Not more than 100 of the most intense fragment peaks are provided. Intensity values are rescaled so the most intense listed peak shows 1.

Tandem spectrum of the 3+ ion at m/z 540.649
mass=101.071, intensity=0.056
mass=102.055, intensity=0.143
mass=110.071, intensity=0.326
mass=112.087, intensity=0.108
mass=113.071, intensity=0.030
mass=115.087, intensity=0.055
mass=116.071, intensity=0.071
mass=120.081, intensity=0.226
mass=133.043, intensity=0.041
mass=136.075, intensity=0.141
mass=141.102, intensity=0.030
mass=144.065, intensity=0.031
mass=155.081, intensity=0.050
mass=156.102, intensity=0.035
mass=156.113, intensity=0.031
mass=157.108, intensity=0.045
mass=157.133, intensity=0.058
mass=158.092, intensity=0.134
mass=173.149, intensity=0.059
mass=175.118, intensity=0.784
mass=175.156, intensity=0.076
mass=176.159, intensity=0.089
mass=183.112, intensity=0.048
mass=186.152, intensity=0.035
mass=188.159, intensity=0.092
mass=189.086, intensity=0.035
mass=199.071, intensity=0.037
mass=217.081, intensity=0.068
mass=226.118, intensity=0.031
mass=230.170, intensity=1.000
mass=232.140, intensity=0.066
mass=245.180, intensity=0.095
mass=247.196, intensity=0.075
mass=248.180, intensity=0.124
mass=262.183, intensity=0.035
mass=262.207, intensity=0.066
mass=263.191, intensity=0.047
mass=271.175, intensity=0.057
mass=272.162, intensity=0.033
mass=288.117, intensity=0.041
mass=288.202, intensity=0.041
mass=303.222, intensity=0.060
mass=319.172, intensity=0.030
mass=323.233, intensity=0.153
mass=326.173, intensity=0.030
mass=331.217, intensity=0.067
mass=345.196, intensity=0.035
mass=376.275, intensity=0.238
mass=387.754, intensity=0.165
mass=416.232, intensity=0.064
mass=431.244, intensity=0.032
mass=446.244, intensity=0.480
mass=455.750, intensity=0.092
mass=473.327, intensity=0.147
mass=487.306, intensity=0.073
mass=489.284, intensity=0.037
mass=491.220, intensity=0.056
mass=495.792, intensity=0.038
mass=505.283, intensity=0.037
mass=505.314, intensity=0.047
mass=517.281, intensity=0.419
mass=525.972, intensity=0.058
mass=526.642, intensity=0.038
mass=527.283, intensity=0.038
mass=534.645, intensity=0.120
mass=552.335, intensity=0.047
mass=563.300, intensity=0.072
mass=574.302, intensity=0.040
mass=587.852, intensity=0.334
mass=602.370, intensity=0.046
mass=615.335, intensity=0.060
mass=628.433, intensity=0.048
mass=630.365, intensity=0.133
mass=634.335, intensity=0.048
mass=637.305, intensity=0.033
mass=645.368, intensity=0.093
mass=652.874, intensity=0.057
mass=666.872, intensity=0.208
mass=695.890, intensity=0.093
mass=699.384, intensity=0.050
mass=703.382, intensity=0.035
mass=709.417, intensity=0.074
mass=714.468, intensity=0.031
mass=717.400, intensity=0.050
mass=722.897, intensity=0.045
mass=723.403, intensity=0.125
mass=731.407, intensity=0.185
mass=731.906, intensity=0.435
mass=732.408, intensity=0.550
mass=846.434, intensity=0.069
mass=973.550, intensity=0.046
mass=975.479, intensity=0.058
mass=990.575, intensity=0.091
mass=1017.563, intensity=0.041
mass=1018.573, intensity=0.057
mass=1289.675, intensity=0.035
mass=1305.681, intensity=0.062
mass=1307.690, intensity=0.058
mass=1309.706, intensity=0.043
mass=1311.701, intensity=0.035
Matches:
- (tmt)-TDAISEEK(tmt)LR 99%
Mods: a TMT 6/10/11-plex tag on the N-terminus and a TMT 6/10/11-plex tag on K8; Elemental formula: C64[13C]8H124N16[15N]2O23; Matched intensity: 49%; Bond coverage: 9 of 9; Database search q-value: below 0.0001; From protein: Small COPII coat GTPase SAR1A (Sar1a, P36536); Position in protein: 139-148; Neutral mass: 1618.925 Da; Residues the ladder does not order: none
Annotated peaks: immonium E at 102.055; immonium R-NH3 at 112.087; y1-H2O at 157.108; y1-NH3 at 158.092; y1 at 175.118; tag ion at 230.170; y2-NH3 at 271.175; int AIS at 272.162; y2 at 288.202; a1 at 303.222; y3++ at 323.233; b1 at 331.217; y4++ at 387.754; b2 at 446.244; a3 at 489.284; y6++ at 495.792; b3 at 517.281; parent-H2O+++ at 534.645; y7++ at 552.335; y8++ at 587.852; a4 at 602.370; y3-NH3 at 628.433; b4 at 630.365; y9++ at 645.368; b8++ at 666.872; b5-H2O at 699.384; int SEEK(tmt) at 703.382; b5 at 717.400; b6 at 846.434; y6-NH3 at 973.550; b7 at 975.479; y6 at 990.575

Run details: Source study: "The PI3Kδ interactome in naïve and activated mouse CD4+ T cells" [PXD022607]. Material from Mus musculus was analysed. Sample details: material: CD4+ T cell blasts; extract: streptavidin affinity purification; mixed: p110δ-AviTag vs control pull-down, unstimulated vs TCR-stimulated. Peptides were generated by digestion with trypsin. Which instrument and fragmentation? Q Exactive Plus and HCD.